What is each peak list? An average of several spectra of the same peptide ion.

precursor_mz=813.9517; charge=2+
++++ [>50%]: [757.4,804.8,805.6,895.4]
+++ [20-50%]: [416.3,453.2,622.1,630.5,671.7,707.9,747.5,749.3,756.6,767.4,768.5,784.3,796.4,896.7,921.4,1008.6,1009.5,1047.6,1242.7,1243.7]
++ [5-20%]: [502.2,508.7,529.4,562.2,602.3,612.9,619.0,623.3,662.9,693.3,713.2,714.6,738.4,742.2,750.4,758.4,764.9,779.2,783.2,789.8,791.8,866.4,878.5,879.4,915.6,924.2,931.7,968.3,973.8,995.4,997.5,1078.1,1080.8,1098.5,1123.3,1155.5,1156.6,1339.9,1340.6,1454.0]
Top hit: DGLVSFIQHTLQLR
Confidence: almost certain
Monoisotopic mass: 1625.8889 Da
Explained intensity: 35%
Source protein: Protein bfr2 (bfr2, Q9US05)
Position in protein: 210-223
Ion assignments: 804.8 -> prec-H2O++ | 895.4 -> y7 | 756.6 -> y13++ | 622.1 -> y10++ | 630.5 -> y5 | 767.4 -> y6 | 1242.7 -> y10 | 1008.6 -> y8 | 416.3 -> y3 | 1243.7 -> y10 isotope | 529.4 -> y4 | 878.5 -> y7-NH3 | 997.5 -> b9 | 1098.5 -> b10

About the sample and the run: Origin (species): Schizosaccharomyces pombe. Precursor fragmentation: CID. Expect fragment mass errors of up to 0.5 m/z.